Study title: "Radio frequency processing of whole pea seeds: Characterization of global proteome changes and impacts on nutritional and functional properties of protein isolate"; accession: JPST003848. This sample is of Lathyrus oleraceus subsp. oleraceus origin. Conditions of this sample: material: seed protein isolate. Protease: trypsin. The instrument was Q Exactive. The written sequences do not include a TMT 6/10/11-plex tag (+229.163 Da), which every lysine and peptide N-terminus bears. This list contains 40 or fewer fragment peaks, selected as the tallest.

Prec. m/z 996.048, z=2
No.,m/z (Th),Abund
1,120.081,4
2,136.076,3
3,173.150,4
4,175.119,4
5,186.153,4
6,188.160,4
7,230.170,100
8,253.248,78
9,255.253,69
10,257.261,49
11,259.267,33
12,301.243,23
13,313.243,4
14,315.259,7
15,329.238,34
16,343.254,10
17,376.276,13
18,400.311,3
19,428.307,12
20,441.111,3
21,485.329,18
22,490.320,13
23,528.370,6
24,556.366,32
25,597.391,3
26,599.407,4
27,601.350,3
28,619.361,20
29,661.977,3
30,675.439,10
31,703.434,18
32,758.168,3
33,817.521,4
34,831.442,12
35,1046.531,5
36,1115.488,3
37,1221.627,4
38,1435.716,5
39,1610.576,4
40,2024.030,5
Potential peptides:
1. VVGAFLEGGTPDENK	0.99
PTMs: only the fixed ones
Molecular formula: C83[13C]8H145N19[15N]2O28
Calculated monoisotopic mass: 1990.0777 Da
Neutral mass: 1990.081 Da
Peak labels: 120.081 = imm F, 230.170 = whole tag, 301.243 = a_1, 329.238 = b_1, 376.276 = y_1, 400.311 = a_2, 428.307 = b_2, 485.329 = b_3, 490.320 = y_2, 528.370 = a_4, 556.366 = b_4, 601.350 = y_3-H2O, 619.361 = y_3, 675.439 = a_5, 703.434 = b_5, 831.442 = y_5, 1046.531 = y_8, 1435.716 = y_11